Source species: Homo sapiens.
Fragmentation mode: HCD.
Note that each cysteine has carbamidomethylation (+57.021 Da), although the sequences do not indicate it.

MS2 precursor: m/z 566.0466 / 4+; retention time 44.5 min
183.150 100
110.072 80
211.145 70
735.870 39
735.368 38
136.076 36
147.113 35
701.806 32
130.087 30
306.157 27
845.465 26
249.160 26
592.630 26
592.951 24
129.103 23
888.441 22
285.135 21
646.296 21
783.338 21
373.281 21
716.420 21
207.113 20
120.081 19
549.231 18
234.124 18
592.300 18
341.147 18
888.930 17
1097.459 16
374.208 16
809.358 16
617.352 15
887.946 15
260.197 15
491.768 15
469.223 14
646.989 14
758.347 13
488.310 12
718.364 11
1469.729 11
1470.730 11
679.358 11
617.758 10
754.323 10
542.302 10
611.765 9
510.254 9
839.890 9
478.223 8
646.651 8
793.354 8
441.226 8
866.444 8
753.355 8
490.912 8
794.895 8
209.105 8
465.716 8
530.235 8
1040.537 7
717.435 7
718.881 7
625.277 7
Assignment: LPLYPAHPQDFHEVEDLIK (0.99)
Mods: none; Monoisotopic mass: 2260.1528 Da; Matched intensity: 71%; Bonds covered: 12 of 18; Precursor neutral mass: 2260.157 Da
Peak identities: H immonium 110.07, F immonium 120.08, y1-H2O 129.10, y1-NH3 130.09, Y immonium 136.08, y1 147.11, a2 183.15, AH internal 209.11, b2 211.15, y2 260.20, FH internal 285.14, PAH internal 306.16, PQD internal 341.15, y3 373.28, PLY internal 374.21, YPAH internal 469.22, y4 488.31, y8++ 491.77, PLYPA internal 542.30, y15+++ 592.30, y15+++ 13C 592.63, y5 617.35, PQDFH internal 625.28, PAHPQD internal 646.30, y16+++ 646.65, y16+++ 13C 646.99, PLYPAH internal 679.36, y6 716.42, y12++ 735.37, y12++ 13C 735.87, y13-H2O++ 794.90, y7 845.47, y15++ 887.95, y15++ 13C 888.44, y12 1469.73, y12 13C 1470.73